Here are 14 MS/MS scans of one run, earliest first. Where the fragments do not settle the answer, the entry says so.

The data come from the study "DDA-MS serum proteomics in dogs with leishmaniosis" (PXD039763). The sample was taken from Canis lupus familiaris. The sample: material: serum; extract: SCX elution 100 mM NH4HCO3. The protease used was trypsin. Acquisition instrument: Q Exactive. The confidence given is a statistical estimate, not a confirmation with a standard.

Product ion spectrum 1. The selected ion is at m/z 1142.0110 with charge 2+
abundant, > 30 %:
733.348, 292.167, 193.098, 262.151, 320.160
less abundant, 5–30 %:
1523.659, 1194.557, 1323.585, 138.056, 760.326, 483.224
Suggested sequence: [Carbamidomethyl]-YVYNYEAESSSSIPGTTDSR
ID confidence: possible
Fragment ions:
m/z 193.10: a1
m/z 262.15: y2
m/z 292.17: a2
m/z 320.16: b2
m/z 483.22: b3
m/z 733.35: y7
m/z 760.33: b5
m/z 1194.56: y12
m/z 1323.59: y13
m/z 1523.66: y15

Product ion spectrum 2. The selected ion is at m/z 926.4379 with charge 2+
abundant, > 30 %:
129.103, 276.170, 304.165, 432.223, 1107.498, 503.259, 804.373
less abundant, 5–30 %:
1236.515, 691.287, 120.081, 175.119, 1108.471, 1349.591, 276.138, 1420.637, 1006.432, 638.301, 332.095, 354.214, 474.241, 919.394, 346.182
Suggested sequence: [Carbamidomethyl]-VFQALETSDLGC[Carbamidomethyl]GAGGGR
ID confidence: likely
Fragment ions:
m/z 120.08: Imm-F
m/z 129.10: a1
m/z 175.12: y1
m/z 276.17: a2
m/z 304.17: b2
m/z 346.18: y4
m/z 432.22: b3
m/z 474.24: y6
m/z 503.26: b4
m/z 691.29: y8
m/z 804.37: y9
m/z 919.39: y10
m/z 1006.43: y11
m/z 1107.50: y12
m/z 1236.52: y13
m/z 1349.59: y14
m/z 1420.64: y15

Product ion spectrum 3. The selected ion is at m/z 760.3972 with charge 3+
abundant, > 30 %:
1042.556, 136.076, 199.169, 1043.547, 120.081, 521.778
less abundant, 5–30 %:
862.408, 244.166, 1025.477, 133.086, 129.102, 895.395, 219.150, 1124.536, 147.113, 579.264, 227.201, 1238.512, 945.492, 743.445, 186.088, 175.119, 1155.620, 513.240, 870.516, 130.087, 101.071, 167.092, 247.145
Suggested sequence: GQAH[Carbamidomethyl]QPSVYVLPPSREELSK
ID confidence: unlikely
Fragment ions:
m/z 101.07: Imm-Q
m/z 129.10: y1-18
m/z 130.09: y1-17
m/z 136.08: Imm-Y
m/z 147.11: y1
m/z 186.09: b2
m/z 513.24: b9^2
m/z 521.78: y9^2
m/z 579.26: b5
m/z 862.41: b8
m/z 945.49: y8
m/z 1025.48: b9
m/z 1042.56: y9
m/z 1124.54: b10
m/z 1155.62: y10

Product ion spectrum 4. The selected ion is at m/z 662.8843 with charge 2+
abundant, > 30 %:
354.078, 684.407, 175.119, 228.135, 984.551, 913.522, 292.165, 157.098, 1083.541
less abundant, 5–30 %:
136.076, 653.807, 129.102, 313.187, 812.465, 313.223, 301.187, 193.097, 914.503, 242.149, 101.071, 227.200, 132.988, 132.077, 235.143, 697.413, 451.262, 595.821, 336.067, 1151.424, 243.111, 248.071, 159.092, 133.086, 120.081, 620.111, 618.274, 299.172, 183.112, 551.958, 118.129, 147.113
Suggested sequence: VGALATQPLLE[Carbamidomethyl]R
ID confidence: likely
Fragment ions:
m/z 101.07: Imm-Q
m/z 129.10: a2
m/z 157.10: b2
m/z 175.12: y1
m/z 228.14: b3
m/z 242.15: int GAL
m/z 313.19: int GALA
m/z 684.41: y5
m/z 812.47: y6
m/z 913.52: y7
m/z 984.55: y8

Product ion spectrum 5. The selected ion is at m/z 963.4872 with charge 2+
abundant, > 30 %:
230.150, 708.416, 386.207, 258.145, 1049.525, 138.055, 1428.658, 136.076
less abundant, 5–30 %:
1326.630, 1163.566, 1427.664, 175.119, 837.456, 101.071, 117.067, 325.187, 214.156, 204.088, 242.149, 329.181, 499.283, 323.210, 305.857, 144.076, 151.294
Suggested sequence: [Carbamidomethyl]-SIQITYNPDEPPKPNR
ID confidence: possible
Fragment ions:
m/z 101.07: Imm-Q
m/z 117.07: a1
m/z 136.08: Imm-Y
m/z 175.12: y1
m/z 214.16: int IQ-28
m/z 230.15: a2
m/z 242.15: int IQ
m/z 258.15: b2
m/z 386.21: b3
m/z 499.28: b4
m/z 708.42: y6
m/z 837.46: y7
m/z 1049.53: y9
m/z 1163.57: y10
m/z 1326.63: y11
m/z 1427.66: y12
m/z 1428.66: y12 isotope

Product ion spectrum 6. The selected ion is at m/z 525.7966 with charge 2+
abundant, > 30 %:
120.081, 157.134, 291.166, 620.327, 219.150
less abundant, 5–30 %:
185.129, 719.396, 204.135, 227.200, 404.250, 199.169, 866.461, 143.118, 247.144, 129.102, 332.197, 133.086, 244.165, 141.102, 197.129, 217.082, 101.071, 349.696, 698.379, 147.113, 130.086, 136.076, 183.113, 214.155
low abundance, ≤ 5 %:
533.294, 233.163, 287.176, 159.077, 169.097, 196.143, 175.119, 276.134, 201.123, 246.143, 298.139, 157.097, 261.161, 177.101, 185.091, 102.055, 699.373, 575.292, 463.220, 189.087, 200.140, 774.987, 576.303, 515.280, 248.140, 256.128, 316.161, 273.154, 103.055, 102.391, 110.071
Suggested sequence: no peptide assigned

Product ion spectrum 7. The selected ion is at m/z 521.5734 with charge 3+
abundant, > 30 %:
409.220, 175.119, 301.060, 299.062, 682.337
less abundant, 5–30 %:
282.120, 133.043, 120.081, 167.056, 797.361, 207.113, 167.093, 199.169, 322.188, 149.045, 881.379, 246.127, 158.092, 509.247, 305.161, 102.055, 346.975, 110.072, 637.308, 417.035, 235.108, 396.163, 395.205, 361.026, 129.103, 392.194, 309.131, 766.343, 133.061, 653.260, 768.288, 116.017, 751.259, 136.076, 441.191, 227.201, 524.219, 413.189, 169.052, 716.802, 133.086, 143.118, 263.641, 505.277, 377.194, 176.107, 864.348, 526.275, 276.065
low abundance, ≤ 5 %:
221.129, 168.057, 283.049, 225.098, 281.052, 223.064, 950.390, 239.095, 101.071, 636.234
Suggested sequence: [Carbamidomethyl]-ISHNQEDC[Carbamidomethyl]ISFR
ID confidence: possible
Also possible: ISH[Carbamidomethyl]NQEDC[Carbamidomethyl]ISFR [unlikely]
Positional isomers that this scan does not fully resolve.
Fragment ions under the best match:
m/z 101.07: Imm-Q
m/z 102.06: Imm-E
m/z 110.07: Imm-H
m/z 120.08: Imm-F
m/z 133.04: Imm-C(cam)
m/z 143.12: a1
m/z 158.09: y1-17
m/z 175.12: y1
m/z 207.11: int SF-28
m/z 225.10: int SH
m/z 235.11: int SF
m/z 276.07: int DC[Carbamidomethyl]
m/z 305.16: y2-17
m/z 322.19: y2
m/z 377.19: b3-18
m/z 392.19: y3-17
m/z 395.21: b3
m/z 409.22: y3
m/z 441.19: b7^2
m/z 505.28: y4-17
m/z 509.25: b4
m/z 637.31: b5
m/z 682.34: y5
m/z 766.34: b6
m/z 797.36: y6
m/z 864.35: b7-17
m/z 881.38: b7

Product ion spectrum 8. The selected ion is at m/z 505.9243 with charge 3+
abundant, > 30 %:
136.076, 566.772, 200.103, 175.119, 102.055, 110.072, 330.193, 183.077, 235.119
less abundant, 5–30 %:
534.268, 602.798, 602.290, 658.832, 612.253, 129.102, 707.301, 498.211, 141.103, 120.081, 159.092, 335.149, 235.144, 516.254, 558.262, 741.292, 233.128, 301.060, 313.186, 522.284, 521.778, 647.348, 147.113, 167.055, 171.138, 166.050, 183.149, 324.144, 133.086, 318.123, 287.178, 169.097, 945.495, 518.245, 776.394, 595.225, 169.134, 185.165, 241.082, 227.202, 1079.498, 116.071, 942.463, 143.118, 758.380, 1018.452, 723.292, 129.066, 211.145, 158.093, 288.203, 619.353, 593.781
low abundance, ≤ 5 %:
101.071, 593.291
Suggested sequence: AQLAPYSDD[Dehydrated]LRER
ID confidence: possible
Also possible: AQLAPYSD[Dehydrated]DLRER [possible]; AQLAPYS[Dehydrated]DDLRER [unlikely]
Positional isomers that this scan does not fully resolve.
Fragment ions under the best match:
m/z 101.07: Imm-Q
m/z 102.06: Imm-E
m/z 136.08: Imm-Y
m/z 141.10: int AP-28
m/z 158.09: y1-17
m/z 169.10: int AP
m/z 175.12: y1
m/z 183.08: b2-17
m/z 200.10: b2
m/z 287.18: y4^2
m/z 313.19: b3
m/z 518.25: y8^2
m/z 558.26: y9-17^2
m/z 566.77: y9^2
m/z 593.29: y10-18^2
m/z 593.78: y10-17^2
m/z 602.29: y10^2
m/z 658.83: y11^2
m/z 758.38: prec^2
m/z 1018.45: y8-17

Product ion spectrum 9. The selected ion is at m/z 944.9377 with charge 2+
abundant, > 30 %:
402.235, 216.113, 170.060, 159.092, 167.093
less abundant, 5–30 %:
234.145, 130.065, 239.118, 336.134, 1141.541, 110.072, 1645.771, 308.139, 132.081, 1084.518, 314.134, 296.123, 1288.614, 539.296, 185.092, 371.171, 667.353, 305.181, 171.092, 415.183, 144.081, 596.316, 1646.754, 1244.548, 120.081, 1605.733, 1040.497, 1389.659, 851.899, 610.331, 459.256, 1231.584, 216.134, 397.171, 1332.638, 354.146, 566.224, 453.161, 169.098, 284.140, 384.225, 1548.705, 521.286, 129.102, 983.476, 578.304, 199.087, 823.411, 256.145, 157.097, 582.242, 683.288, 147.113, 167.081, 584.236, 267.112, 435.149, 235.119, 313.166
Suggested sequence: WPSETFTC[Carbamidomethyl]NVAH[Carbamidomethyl]PASK
ID confidence: likely
Fragment ions:
m/z 110.07: Imm-H
m/z 120.08: Imm-F
m/z 129.10: y1-18
m/z 147.11: y1
m/z 159.09: Imm-W
m/z 216.13: y2-18
m/z 234.15: y2
m/z 256.15: a2
m/z 284.14: b2
m/z 296.12: int PSE-18
m/z 305.18: y3
m/z 314.13: int PSE
m/z 371.17: b3
m/z 384.23: y4-18
m/z 402.24: y4
m/z 415.18: int PSET
m/z 578.30: y5-18
m/z 596.32: y5
m/z 667.35: y6
m/z 851.90: y15^2
m/z 1040.50: y9
m/z 1141.54: y10
m/z 1288.61: y11
m/z 1389.66: y12
m/z 1605.73: y14

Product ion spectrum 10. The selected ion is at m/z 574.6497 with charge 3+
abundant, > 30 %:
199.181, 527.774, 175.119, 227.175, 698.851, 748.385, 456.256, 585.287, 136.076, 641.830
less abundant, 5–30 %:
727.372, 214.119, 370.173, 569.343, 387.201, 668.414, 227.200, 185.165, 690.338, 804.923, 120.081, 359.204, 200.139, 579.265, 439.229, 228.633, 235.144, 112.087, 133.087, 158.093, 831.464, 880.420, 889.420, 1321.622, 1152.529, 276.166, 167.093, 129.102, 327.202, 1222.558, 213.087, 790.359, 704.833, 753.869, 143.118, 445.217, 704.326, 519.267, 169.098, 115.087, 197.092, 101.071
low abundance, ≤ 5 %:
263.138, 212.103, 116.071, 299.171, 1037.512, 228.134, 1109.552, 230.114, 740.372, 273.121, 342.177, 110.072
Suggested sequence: LINLVSNRD[Carbamidomethyl]PGVPDR
ID confidence: unlikely
Fragment ions:
m/z 112.09: Imm-R-17
m/z 158.09: y1-17
m/z 175.12: y1
m/z 199.18: a2
m/z 227.18: b2
m/z 273.12: y2-17
m/z 327.20: int NLV
m/z 370.17: y3-17
m/z 387.20: y3
m/z 585.29: y10^2
m/z 748.39: y13^2
m/z 804.92: y14^2

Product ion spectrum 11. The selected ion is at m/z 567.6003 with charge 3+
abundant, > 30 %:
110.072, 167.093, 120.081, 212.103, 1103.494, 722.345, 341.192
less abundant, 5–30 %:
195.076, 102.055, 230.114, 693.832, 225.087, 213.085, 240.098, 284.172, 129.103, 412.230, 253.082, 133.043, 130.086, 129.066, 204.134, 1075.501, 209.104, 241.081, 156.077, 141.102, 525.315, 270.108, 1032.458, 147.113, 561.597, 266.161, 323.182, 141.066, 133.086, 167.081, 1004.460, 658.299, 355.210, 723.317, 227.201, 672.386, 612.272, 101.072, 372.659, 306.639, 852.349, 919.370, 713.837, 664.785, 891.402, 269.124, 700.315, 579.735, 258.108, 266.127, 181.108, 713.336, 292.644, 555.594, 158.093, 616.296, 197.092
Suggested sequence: QEPDRNEC[Carbamidomethyl]FLAH[Carbamidomethyl]K
ID confidence: likely
Fragment ions:
m/z 101.07: a1
m/z 102.06: Imm-E
m/z 110.07: Imm-H
m/z 120.08: Imm-F
m/z 129.10: y1-18
m/z 130.09: y1-17
m/z 133.04: Imm-C(cam)
m/z 147.11: y1
m/z 230.11: a2
m/z 240.10: b2-18
m/z 241.08: b2-17
m/z 258.11: b2
m/z 266.13: int AH[Carbamidomethyl]
m/z 323.18: y2-18
m/z 341.19: y2
m/z 412.23: y3
m/z 525.32: y4
m/z 561.60: prec-18^3
m/z 579.74: b9-18^2
m/z 612.27: int PDRNE
m/z 672.39: y5
m/z 713.34: y11-18^2
m/z 713.84: y11-17^2
m/z 722.35: y11^2
m/z 852.35: b7-17
m/z 1075.50: y8

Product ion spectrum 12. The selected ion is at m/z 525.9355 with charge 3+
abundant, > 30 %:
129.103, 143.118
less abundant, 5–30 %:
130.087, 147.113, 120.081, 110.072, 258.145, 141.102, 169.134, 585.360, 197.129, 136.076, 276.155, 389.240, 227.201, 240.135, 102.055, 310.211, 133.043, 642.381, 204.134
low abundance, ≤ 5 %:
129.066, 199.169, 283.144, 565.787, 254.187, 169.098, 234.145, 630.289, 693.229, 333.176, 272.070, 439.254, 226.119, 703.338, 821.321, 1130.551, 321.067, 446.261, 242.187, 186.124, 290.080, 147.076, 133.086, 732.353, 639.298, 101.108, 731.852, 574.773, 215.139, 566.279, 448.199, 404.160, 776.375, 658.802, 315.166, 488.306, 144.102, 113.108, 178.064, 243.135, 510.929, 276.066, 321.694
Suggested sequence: [Carbamidomethyl]-LKEC[Carbamidomethyl]C[Carbamidomethyl]DKPVLEK
ID confidence: possible
Also possible: LKE[Carbamidomethyl]C[Carbamidomethyl]C[Carbamidomethyl]DKPVLEK [unlikely]
Positional isomers that this scan does not fully resolve.
Fragment ions under the best match:
m/z 101.11: Imm-K
m/z 102.06: Imm-E
m/z 129.10: y1-18
m/z 130.09: y1-17
m/z 133.04: Imm-C(cam)
m/z 141.10: b2-18^2
m/z 143.12: a1
m/z 147.11: y1
m/z 258.15: y2-18
m/z 276.16: y2
m/z 310.21: int PVL
m/z 389.24: y3
m/z 404.16: int C[Carbamidomethyl]DK
m/z 439.25: int PVLE
m/z 488.31: y4
m/z 574.77: y9^2
m/z 585.36: y5
m/z 630.29: y10-18^2
m/z 639.30: y10^2
m/z 703.34: y11^2

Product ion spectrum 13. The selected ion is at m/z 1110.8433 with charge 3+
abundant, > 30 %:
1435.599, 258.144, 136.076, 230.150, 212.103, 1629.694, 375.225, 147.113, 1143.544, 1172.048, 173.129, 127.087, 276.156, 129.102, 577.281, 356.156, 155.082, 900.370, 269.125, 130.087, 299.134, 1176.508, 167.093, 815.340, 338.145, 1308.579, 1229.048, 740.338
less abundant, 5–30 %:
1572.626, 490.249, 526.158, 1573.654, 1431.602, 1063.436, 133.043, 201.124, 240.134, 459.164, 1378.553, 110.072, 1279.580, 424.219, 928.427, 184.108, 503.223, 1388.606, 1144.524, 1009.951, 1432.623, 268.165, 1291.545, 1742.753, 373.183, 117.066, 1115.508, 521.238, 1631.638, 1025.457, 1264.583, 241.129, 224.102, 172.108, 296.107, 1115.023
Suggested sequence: SLGPNSC[Carbamidomethyl]SANGPGLYLIH[Carbamidomethyl]GSDLYC[Carbamidomethyl]YSDVEK
ID confidence: likely
Fragment ions:
m/z 110.07: Imm-H
m/z 127.09: int GP-28
m/z 129.10: y1-18
m/z 130.09: y1-17
m/z 133.04: Imm-C(cam)
m/z 136.08: Imm-Y
m/z 147.11: y1
m/z 155.08: int GP
m/z 173.13: a2
m/z 184.11: int PN-28
m/z 201.12: b2
m/z 212.10: int PN
m/z 230.15: a3
m/z 240.13: b3-18
m/z 258.14: b3
m/z 268.17: int LGP
m/z 269.13: int GPN
m/z 276.16: y2
m/z 299.13: int PNS
m/z 356.16: int GPNS
m/z 375.23: y3
m/z 459.16: int PNSC[Carbamidomethyl]
m/z 490.25: y4
m/z 526.16: int C[Carbamidomethyl]YSD
m/z 577.28: y5
m/z 740.34: y6
m/z 815.34: y13^2
m/z 900.37: y7
m/z 928.43: y15^2
m/z 1009.95: y16^2
m/z 1063.44: y8
m/z 1143.54: y19^2
m/z 1172.05: y20^2
m/z 1176.51: y9
m/z 1264.58: y22^2
m/z 1291.55: y10
m/z 1435.60: y12
m/z 1629.69: y13
m/z 1742.75: y14

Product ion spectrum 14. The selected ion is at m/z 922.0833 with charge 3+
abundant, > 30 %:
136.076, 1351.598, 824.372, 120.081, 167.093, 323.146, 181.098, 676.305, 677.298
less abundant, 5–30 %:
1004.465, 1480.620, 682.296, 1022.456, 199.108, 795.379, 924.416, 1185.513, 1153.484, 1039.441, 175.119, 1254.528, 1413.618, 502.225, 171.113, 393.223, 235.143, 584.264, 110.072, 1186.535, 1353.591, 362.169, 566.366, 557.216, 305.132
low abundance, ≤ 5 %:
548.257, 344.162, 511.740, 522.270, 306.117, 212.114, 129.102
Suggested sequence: [Carbamidomethyl]-HQPQEFPTYVEPTNDEIC[Carbamidomethyl]EAFR
ID confidence: unlikely
Also possible: H[Carbamidomethyl]QPQEFPTYVEPTNDEIC[Carbamidomethyl]EAFR [unlikely]
Positional isomers that this scan does not fully resolve.
Fragment ions under the best match:
m/z 110.07: Imm-H
m/z 120.08: Imm-F
m/z 136.08: Imm-Y
m/z 167.09: a1
m/z 171.11: int PT-28
m/z 175.12: y1
m/z 181.10: int PT-18
m/z 199.11: int PT
m/z 305.13: b2-18
m/z 306.12: b2-17
m/z 323.15: b2
m/z 362.17: int PTY
m/z 393.22: y3
m/z 502.23: int PQEF
m/z 511.74: b8^2
m/z 522.27: y4
m/z 548.26: b4
m/z 557.22: int PTNDE
m/z 584.26: b9-18^2
m/z 676.31: y11^2
m/z 677.30: b5
m/z 682.30: y5
m/z 795.38: y6
m/z 824.37: b6
m/z 924.42: y7
m/z 1004.47: b8-18
m/z 1022.46: b8
m/z 1039.44: y8
m/z 1153.48: y9
m/z 1185.51: b9
m/z 1254.53: y10
m/z 1351.60: y11
m/z 1413.62: b11
m/z 1480.62: y12